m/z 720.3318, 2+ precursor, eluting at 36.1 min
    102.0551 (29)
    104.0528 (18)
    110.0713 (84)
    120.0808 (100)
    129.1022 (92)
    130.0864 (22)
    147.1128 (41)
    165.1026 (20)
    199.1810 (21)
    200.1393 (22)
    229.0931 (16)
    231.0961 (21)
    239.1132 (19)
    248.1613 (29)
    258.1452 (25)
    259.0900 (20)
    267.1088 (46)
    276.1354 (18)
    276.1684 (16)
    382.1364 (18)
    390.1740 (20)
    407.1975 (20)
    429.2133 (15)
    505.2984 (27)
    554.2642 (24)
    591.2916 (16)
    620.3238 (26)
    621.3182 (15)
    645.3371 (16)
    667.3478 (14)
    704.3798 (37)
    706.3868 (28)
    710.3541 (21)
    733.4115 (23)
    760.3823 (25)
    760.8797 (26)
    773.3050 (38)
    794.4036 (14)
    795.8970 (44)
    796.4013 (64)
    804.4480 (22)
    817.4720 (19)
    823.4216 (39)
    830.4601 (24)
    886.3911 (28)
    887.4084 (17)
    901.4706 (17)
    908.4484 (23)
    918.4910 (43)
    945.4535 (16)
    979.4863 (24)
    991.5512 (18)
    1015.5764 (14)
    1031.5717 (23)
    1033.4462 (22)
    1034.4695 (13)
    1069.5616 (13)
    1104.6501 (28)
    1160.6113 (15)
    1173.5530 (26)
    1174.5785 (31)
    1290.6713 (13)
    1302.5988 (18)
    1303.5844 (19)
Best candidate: HEDIYDIFMEK [0.99]
Modified residues: none
Formula: C65H94N14O21S
Mass error: +3.6 ppm
Matched intensity: 42%
Cleavages seen: 8 of 10
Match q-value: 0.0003
Protein match: Lactaldehyde dehydrogenase (Celly_0411, F0RIC0)
Species: Cellulophaga lytica
Specificity: one end was not made by the enzyme
Residues whose order the peaks leave open: Y5-D6, M9-E10
Fragment ions:
Imm-E: 102.0551
Imm-M: 104.0528
Imm-H: 110.0713
Imm-F: 120.0808
y1-18: 129.1022
y1-17: 130.0864
y1: 147.1128
a2: 239.1132
y2-18: 258.1452
b2: 267.1088
b3: 382.1364
y3-17: 390.1740
y3: 407.1975
y4: 554.2642
y5: 667.3478
b6: 773.3050
b7: 886.3911
y7: 945.4535
b8: 1033.4462
y9: 1173.5530
y10: 1302.5988

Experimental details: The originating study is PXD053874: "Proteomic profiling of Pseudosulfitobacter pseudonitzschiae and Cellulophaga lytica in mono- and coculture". Species listed for the study: Cellulophaga lytica and Pseudosulfitobacter pseudonitzschiae. The sample: material: cells from agar colonies; medium: RMAR agar (1.2% agar). Proteins were cut into peptides with trypsin. Acquisition details: instrument Orbitrap Exploris 480, fragmentation HCD.